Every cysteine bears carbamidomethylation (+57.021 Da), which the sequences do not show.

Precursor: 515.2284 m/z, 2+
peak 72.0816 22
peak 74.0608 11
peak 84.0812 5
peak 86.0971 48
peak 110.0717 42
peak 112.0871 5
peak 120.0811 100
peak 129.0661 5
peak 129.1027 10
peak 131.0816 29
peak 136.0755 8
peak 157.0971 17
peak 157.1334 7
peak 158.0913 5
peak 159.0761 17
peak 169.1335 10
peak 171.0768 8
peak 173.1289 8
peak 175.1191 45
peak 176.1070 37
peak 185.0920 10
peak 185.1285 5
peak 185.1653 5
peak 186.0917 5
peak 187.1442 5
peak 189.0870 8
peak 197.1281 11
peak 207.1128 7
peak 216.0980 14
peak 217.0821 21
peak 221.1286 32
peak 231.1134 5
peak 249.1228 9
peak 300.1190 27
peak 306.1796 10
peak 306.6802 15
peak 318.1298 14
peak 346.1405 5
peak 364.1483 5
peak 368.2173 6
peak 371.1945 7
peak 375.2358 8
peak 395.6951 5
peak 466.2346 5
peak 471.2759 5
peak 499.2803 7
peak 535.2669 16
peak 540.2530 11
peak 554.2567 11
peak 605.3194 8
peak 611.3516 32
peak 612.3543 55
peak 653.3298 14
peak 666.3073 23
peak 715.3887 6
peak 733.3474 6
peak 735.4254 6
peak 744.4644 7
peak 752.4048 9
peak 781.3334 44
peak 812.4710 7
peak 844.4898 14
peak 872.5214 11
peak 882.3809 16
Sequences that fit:
1. FTDMCTVR, 0.99
Theoretical neutral mass: 1028.4419 Da; Error: +0.3 ppm; Bond coverage: 6 of 7; From protein: Phosphoribosylformylglycinamidine synthase subunit PurL (purL, Q0RB35); Protein positions: 744-751; Observed mass: 1028.442 Da; Residues whose order the peaks leave open: T6-V7
Fragment ions:
- Imm-F, 120.0811
- y1, 175.1191
- y6, 781.3334
- a2, 221.1286
- y5, 666.3073
- Imm-V, 72.0816
- y7, 882.3809
- y4, 535.2669
- Imm-T, 74.0608
- b2, 249.1228
- y3, 375.2358
- b2-H2O, 231.1134
- b3-H2O, 346.1405
- y1-NH3, 158.0913
- Imm-R-NH3, 112.0871
- b3, 364.1483
Probably co-isolated: GRPNDLVHVYTDR (3+, m/z 514.60): b5 540.2530, y4 554.2567, y5 653.3298, b7 752.4048

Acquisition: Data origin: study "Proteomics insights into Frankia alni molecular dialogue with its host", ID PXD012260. The analysed material came from Frankia alni ACN14a. Experimental condition: strain: ACN14a. The protein sample was treated with trypsin for digestion. Instrument = Q Exactive.